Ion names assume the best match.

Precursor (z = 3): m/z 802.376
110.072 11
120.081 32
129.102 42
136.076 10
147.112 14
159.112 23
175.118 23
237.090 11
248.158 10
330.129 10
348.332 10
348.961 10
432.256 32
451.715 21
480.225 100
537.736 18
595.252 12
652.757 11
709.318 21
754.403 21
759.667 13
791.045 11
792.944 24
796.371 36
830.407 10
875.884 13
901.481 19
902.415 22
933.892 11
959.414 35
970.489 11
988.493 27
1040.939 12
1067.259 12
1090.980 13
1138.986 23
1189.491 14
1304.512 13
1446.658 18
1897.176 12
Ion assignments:
432.256: y3 +KRE
902.415: y7
451.715: y7 2+
480.225: y8 2+ +G
537.736: y9 2+ +D
1189.491: y10 +D
595.252: y10 2+
1304.512: y11 +D
652.757: y11 2+
709.318: y12 2+ +L
875.884: y15 2+ +VFS
1040.939: y18 2+ +NTD
1138.986: y20 2+ +PV
759.667: y20 3+
754.403: b7
901.481: b8 +F
988.493: b9 +S
1446.658: b13
970.489: b9-H2O
796.371: precursor-H2O 3+
120.081: immonium F
Interpretation: KPVNTDVFSLDDDGPEEDKRE
P(correct): 99%
Modifications: none
Formula: C101H157N27O41
Monoisotopic mass: 2404.1030 Da
Intensity explained: 62%
Bond coverage: 12 of 20
Neutral mass: 2404.106 Da
Residues the ladder does not order: P2-V3, N4-D6, P15-D18, K19-E21

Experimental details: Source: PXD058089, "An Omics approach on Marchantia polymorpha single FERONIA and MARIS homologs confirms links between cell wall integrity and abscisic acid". Sampled organism(s): Marchantia polymorpha. Sample conditions: run type: fraction series; material: thallus with rhizoids; pooled conditions: Tak-1, Tak-2, Mpfer-1, Mpmri-1; extract: strong cation exchange fractionation; fraction: SCX fraction 7. Protein digestion was performed with trypsin. The mass spectrometer used was Q Exactive Plus, with HCD as the fragmentation method.